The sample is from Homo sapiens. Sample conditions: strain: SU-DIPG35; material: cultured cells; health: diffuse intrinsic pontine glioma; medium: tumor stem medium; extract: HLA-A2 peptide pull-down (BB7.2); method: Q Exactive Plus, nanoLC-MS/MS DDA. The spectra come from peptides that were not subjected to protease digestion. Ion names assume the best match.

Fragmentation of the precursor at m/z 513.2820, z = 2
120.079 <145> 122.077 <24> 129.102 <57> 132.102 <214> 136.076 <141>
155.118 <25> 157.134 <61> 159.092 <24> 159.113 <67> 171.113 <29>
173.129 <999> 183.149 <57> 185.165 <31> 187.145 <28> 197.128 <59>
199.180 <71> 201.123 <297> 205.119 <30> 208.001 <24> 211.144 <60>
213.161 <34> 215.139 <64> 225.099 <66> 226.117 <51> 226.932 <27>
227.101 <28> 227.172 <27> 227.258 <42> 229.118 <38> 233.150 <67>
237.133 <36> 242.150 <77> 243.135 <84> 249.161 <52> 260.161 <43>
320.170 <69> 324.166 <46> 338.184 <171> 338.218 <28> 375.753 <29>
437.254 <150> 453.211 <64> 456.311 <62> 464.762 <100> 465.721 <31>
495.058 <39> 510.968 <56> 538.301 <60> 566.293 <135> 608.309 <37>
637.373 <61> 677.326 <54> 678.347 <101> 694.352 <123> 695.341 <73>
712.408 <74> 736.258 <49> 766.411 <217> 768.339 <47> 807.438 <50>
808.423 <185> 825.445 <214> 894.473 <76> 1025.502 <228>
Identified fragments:
173.129 → a2
201.123 → b2
132.102 → y1
825.445 → y7
808.423 → y7-NH3
338.184 → b3
566.293 → b5
694.352 → b6
242.150 → int. IQ
894.473 → b8
320.170 → b3-H2O
453.211 → b4
538.301 → a5
677.326 → b6-NH3
807.438 → b7
229.118 → int. DI
Assignment: SLHDIQLSL
Match confidence: 98%
Runners-up: -
Molecular formula: C45H76N12O15
Theoretical neutral mass: 1024.5553 Da
Error: -5.7 ppm
Share of listed intensity explained: 49%
Bond coverage: 7 of 8
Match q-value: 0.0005
Protein match: Serine-rich coiled-coil domain-containing protein 2 (CCSER2, Q9H7U1)
Species: Homo sapiens
Residues the ladder does not order: S1-L2